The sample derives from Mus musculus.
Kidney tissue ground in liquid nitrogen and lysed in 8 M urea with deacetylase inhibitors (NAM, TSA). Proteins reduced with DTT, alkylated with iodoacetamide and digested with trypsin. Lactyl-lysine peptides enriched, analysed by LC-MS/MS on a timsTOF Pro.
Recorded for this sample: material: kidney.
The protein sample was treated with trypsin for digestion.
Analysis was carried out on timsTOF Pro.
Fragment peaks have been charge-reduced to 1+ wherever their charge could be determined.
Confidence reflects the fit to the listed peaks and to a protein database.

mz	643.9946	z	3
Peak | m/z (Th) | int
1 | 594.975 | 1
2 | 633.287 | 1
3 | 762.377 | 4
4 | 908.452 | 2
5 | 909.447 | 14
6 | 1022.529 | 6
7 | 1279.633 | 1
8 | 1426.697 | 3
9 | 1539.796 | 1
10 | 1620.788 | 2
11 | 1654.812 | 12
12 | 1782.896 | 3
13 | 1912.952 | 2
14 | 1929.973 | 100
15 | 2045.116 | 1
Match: FKDIFQEIFDK(+72.02)HYK, probable, 85% or none of these, outside chance, 15%
Mods: lactylation on K11; Mass error: -2.7 ppm; From protein: Isocitrate dehydrogenase [NADP], mitochondrial (Idh2, P54071); Taxon: Mus musculus; Neutral mass: 1928.962 Da
Peak labels: {"y13+++": 594.98, "y5": 762.38, "b7": 908.45, "y6": 909.45, "y7": 1022.53, "y9": 1279.63, "y10": 1426.70, "y11": 1539.80, "y12": 1654.81, "y13": 1782.90, "prec": 1929.97}